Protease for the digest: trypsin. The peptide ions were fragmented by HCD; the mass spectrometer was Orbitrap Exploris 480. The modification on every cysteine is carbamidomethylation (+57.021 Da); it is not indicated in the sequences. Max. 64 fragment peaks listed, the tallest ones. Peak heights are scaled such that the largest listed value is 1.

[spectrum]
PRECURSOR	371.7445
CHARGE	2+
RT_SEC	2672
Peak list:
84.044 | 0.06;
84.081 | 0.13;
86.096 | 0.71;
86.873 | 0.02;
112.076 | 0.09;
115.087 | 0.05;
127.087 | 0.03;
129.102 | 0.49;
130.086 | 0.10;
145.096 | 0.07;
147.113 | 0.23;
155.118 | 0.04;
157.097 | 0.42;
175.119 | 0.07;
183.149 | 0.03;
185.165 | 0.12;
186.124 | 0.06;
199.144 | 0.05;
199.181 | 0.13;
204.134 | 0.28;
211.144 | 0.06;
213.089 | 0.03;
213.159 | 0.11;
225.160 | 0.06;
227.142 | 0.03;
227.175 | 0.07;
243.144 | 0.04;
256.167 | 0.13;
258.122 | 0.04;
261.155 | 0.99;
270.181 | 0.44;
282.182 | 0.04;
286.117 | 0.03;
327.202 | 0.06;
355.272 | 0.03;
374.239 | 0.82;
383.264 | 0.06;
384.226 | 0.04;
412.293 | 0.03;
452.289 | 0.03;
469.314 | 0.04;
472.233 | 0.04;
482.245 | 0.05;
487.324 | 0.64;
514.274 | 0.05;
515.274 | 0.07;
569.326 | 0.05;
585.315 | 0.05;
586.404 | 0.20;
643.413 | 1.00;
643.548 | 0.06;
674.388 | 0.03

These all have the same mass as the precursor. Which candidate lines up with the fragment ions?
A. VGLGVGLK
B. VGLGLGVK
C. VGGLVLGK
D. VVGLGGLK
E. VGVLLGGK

(E)
Matched b and y ion counts: 6 for A, 6 for B, 6 for C, 6 for D and 8 for E.

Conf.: near certain
Ion assignments: y7 643.413; y3 261.155; y4 374.239; L/I immonium 86.096; y5 487.324; a2 129.102; internal-GVL 270.181; b2 157.097; y2 204.134; y1 147.113; internal-LL-CO 199.181; b3 256.167; K-NH3 immonium 84.081; internal-VL-CO 185.165; internal-VL 213.159; y1-NH3 130.086; internal-LL 227.175; y2-H2O 186.124; internal-GVLL 383.264; y3-H2O 243.144